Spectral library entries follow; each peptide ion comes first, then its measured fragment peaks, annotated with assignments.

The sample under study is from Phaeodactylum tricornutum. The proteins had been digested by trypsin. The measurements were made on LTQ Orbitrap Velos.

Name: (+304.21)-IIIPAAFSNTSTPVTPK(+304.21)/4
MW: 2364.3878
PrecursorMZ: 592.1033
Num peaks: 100
102.055 33
141.102 53 internal PA-CO
143.101 29
145.109 41
147.109 29
157.098 20
169.097 71 internal PA
169.134 126 internal PV-CO
171.112 29
197.129 130 internal PV
216.097 35 internal NT
219.113 21 internal AF
219.195 85
221.194 43
223.203 23
240.134 116 internal PAA
259.095 19
274.688 670 y2^2
280.165 31 internal TPV-H2O
285.120 25
298.176 206 internal TPV
299.172 26
305.211 94 whole tag
322.735 46
325.212 132 y3^2
359.204 33
370.672 58
371.260 61
376.247 32
379.674 20
382.735 20
387.201 37 internal PAAF
401.254 21
406.778 41
414.268 86 y5-H2O^2
418.294 359 b1
421.199 28
423.273 219 y5^2
430.200 39
442.300 32
451.316 329 y1
458.268 37
473.799 39 y6^2
474.234 39 internal PAAFS
475.318 34
488.247 277
508.335 58
515.832 34
522.352 101
530.378 35
531.378 864 b2
547.249 27
547.370 37
548.368 999 y2
559.353 20
565.363 23
588.284 33
588.408 30
616.466 24 a3
635.435 45
643.463 28
644.462 834 b3
649.416 231 y3
657.889 34
658.395 41
666.895 84
671.312 32
689.319 24
692.391 36
706.476 23
717.449 32
742.922 28
747.410 23
748.485 48 y4
751.932 21
752.432 29
758.337 19
812.553 103 b5
817.447 31
827.530 46 y5-H2O
841.388 28
842.383 32
843.474 33
843.962 49
845.536 315 y5
852.465 47 y14-H2O^2
852.951 23 y14-NH3^2
859.398 87
860.380 41
861.472 49 y14^2
883.594 180 b6
946.585 27 y6
997.606 24
1006.496 25
1011.492 22
1030.658 45 b7
1033.650 25
1073.484 21
1117.700 34 b8
1520.851 22 b12
ID confidence: very strong

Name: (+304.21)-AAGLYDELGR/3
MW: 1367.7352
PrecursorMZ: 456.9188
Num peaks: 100
102.055 61 immonium E
110.071 80
112.088 25 immonium R-NH3
136.076 934 immonium Y
139.087 37
141.094 38
143.101 66
143.118 79 internal GL-CO
145.108 71
147.109 62
149.117 25
153.108 230
157.097 74
158.081 130
159.103 72
160.088 68
161.098 19
161.111 108
162.094 89
163.110 45
165.118 20
169.086 41
169.133 26
171.112 20 internal GL
175.119 162 y1
188.151 19
188.679 20
197.129 31
201.123 19
201.183 93
203.184 54
205.189 41
209.079 27
215.114 59 y2-NH3
215.137 18
219.194 120
221.194 61
223.202 40
224.145 32
232.140 103 y2
237.108 19
245.077 79 internal DE
251.103 43 internal YD-CO
279.098 89 internal YD
288.203 18
305.210 145 whole tag
322.236 44
328.201 41 y3-NH3
332.613 20
333.719 24
341.214 25
342.164 22
344.158 24
345.224 212 y3
352.209 20
366.151 32
375.242 45
376.246 374 b1
388.257 24
390.751 41
399.753 38
402.230 21
404.278 56
408.143 71
415.596 25
418.293 64
419.289 36 a2
420.238 38
438.243 20
438.291 22
439.247 37
447.283 189 b2
451.314 283
452.288 24
461.298 31
464.254 19
474.267 375 y4
475.313 57
503.299 92
504.305 999 b3
508.335 28
522.341 19
532.334 37
533.324 40
555.456 19
565.349 22
572.264 43 y5-NH3
588.398 23
589.293 791 y5
589.395 139 a4
599.340 20
609.334 20
617.389 338 b4
618.349 19
664.786 21
734.342 40 y6-H2O
752.356 660 y6
767.410 25
895.466 26
922.461 53 y8
ID confidence: very strong

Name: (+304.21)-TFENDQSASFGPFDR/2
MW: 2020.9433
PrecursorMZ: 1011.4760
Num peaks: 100
101.070 44 immonium Q
112.087 100 immonium R-NH3
127.086 47 internal GP-CO
130.098 30
136.076 36
139.087 53
141.094 82
143.080 28
143.100 89
145.109 132
147.109 112
149.116 64
155.081 101 internal GP
157.096 50
158.092 112 y1-NH3
159.104 71
161.110 113
163.098 28
163.112 43
165.118 37
175.119 999 y1
201.184 362
203.183 232
205.190 152
217.134 102 internal PF-CO
219.194 163
221.193 84
223.201 56
245.127 54 internal PF
249.123 38
255.106 30
273.120 77 y2-NH3
274.151 40
275.137 29
290.145 54 y2
302.150 63 internal FGP
304.229 47
305.143 29
305.209 104 whole tag
307.146 136
341.113 33
358.140 35
360.155 100 internal PFD
362.231 202
377.183 43
388.247 373
406.257 280 b1
417.176 141 internal GPFD
418.296 45
420.187 53 y3-NH3
434.247 40
451.307 41
474.230 67
517.239 188 y4-NH3
525.333 67 a2
531.259 33
534.271 127 y4
535.323 60 b2-H2O
545.296 37
553.327 60 b2
564.245 30
574.263 253 y5-NH3
591.289 267 y5
654.370 49 a3
682.367 109 b3
721.329 55 y6-NH3
738.354 117 y6
796.416 75 b4
809.376 29
825.391 160 y7
894.391 29
896.426 124 y8
897.418 54
911.434 137 b5
912.450 43
983.459 152 y9
1039.481 44 b6
1040.522 29
1093.506 124 y10-H2O
1094.487 149 y10-NH3
1108.524 32 b7-H2O
1111.514 502 y10
1126.522 34 b7
1191.494 35
1209.530 41 y11-NH3
1226.538 68 y11
1266.579 47 b9-H2O
1323.554 61 y12-NH3
1324.505 33
1340.579 224 y12
1451.589 50
1452.631 47
1469.622 104 y13
1616.692 160 y14
1674.703 30
1699.738 33
1701.800 37
1717.740 246
1875.853 31
1880.752 37
ID confidence: very strong

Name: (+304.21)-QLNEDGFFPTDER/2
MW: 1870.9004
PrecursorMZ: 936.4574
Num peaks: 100
112.087 43 immonium R-NH3
122.063 39
139.087 19
141.100 40
143.101 51
145.109 73
147.109 53
149.116 21
157.097 24
158.092 41 y1-NH3
159.103 24
161.111 32
163.110 23
165.117 14
171.112 23 internal PT-CO
175.119 367 y1
190.151 13
199.107 28 internal PT
201.184 133
203.183 49
205.099 13
205.191 28
217.083 20 internal TD
219.194 79
221.193 23
223.203 15
224.139 12
227.103 13
233.094 25
244.092 16 internal NE
245.078 16 internal ED
254.161 32
269.124 54
286.152 28 y2-H2O
287.134 51 y2-NH3
296.124 24 internal PTD-H2O
304.161 999 y2
304.227 27
305.210 69 whole tag
314.133 46 internal PTD
322.237 32
326.159 15
328.167 34 internal FPT-H2O
346.175 12 internal FPT
359.120 16 internal NED
384.149 18
392.242 14
399.124 13
402.161 38 y3-NH3
405.274 78 a1
415.179 13
416.146 13
419.187 43 y3
432.260 12
433.269 467 b1
443.177 50 internal PTDE
451.303 22
460.203 16
461.209 17
503.205 13 y4-NH3
518.356 41 a2
520.231 14 y4
546.351 74 b2
557.262 36
582.255 20
583.242 18
600.262 123 y5-NH3
617.289 171 y5
660.395 49 b3
704.324 13
747.330 35 y6-NH3
759.336 12
764.358 57 y6
887.451 12 b5-NH3
904.470 56 b5
924.433 16
950.425 14 y8-H2O
951.430 25 y8-NH3
961.493 51 b6
968.446 360 y8
1063.536 17
1080.556 37 a7
1083.467 44 y9
1092.522 14
1108.564 34 b7
1110.534 12
1212.506 30 y10
1309.549 26 y11-NH3
1326.554 54 y11
1328.549 18
1430.745 12
1439.639 68 y12
1441.667 26
1449.633 35
1451.619 14
1549.682 13
1550.680 43
1551.690 46
1567.699 68
1728.816 19
ID confidence: very strong

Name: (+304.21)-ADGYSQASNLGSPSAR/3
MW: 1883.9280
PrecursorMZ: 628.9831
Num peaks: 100
101.071 100 immonium Q
105.066 46
129.066 23
136.076 461 immonium Y
145.107 26
147.109 26
149.117 26
157.098 44
158.082 49
159.076 25 internal AS
159.104 35
160.088 58
161.111 69
162.095 58
162.114 86
175.119 122 y1
198.087 31 internal SQ-H2O
200.139 32 internal NL-CO
201.185 21
202.082 75 internal SN
203.182 24
215.623 24 y4^2
216.098 141 internal SQ
219.194 40
223.202 21
228.134 40 internal NL
246.157 26 y2
270.109 24
273.118 21 internal ASN
274.651 32
287.135 25 internal SQA
290.114 28
305.208 52
333.180 44
339.129 22
342.187 74
356.183 68
376.245 143 b1
381.686 34
390.200 23
390.693 117
399.206 83
399.700 124
408.208 27
413.215 118 y4-NH3
419.252 28
430.241 274 y4
454.723 100
463.727 20
468.263 56
471.271 114
491.273 215 b2
499.245 113
517.273 166 y5
543.812 255
547.296 24
548.294 489 b3
556.285 61 y6-H2O
557.278 24
568.300 21
574.294 999 y6
575.812 354
580.296 35
600.803 36
656.325 65
683.363 140 a4
687.378 258 y7
693.351 21 b4-H2O
697.362 33
710.356 21
711.358 516 b4
713.353 22
738.054 25
770.397 23 a5
780.379 162 b5-H2O
782.422 21
783.424 33
784.396 53 y8-NH3
797.401 23
798.389 213 b5
801.421 260 y8
815.416 26
870.442 45 y9-H2O
871.428 90 y9-NH3
888.454 331 y9
898.457 36 a6
908.440 59 b6-H2O
909.428 22 b6-NH3
926.449 212 b6
941.480 25 y10-H2O
942.460 72 y10-NH3
943.476 41
959.487 177 y10
970.491 20
997.486 115 b7
1053.504 20
1066.505 48 b8-H2O
1070.526 28 y11-NH3
1084.520 43 b8
1198.554 79 b9
ID confidence: very strong